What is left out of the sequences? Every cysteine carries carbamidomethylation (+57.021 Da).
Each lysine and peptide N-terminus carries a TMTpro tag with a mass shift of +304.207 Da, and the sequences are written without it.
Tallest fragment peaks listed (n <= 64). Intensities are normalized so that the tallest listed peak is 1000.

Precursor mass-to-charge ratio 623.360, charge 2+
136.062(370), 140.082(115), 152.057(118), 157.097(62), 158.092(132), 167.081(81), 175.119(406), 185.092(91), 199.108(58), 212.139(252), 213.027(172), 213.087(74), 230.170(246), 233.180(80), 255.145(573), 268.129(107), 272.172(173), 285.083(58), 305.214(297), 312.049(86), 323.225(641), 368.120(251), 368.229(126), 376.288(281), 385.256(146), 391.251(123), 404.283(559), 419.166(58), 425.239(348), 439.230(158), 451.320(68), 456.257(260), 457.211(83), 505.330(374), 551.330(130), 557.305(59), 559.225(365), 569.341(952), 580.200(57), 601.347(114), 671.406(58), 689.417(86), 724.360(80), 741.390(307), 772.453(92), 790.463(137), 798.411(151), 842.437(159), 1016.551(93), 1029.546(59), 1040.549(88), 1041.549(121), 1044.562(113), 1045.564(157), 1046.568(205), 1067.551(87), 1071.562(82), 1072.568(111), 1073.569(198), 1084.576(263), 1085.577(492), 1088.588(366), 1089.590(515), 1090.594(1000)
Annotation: 175.119 is y1 +R | 272.172 is y2 +P | 456.257 is y4 +PS | 557.305 is y5 +T | 741.390 is y7 +PS | 842.437 is y8 +T | 404.283 is b1 +V | 505.330 is b2 +T | 689.417 is b4 +PS | 790.463 is b5 +T | 158.092 is y1-NH3 | 255.145 is y2-NH3 | 439.230 is y4-NH3 | 724.360 is y7-NH3 | 671.406 is b4-H2O | 772.453 is b5-H2O | 376.288 is a1 | 305.214 is intact tag
Plausible peptides:
- VTPSTPSPR, 0.99
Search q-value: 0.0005
Protein match: Runt-related transcription factor 3 (Runx3, Q64131)
Position in protein: 206-214

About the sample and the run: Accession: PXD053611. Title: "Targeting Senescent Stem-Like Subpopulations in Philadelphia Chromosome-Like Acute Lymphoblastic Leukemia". The sample was sourced from Mus musculus. Sample details: run type: fraction series; material: leukemia cells from xenograft; health: CRLF2-rearranged Ph-like B-cell acute lymphoblastic leukemia; treatment: ruxolitinib in vivo; extract: TiO2 phosphopeptide enrichment; mixed channels: ruxolitinib 0, 3, 7, 28, 56 days in two xenograft models; fraction: 2. Protease used: trypsin. Setup: Q Exactive HF, HCD.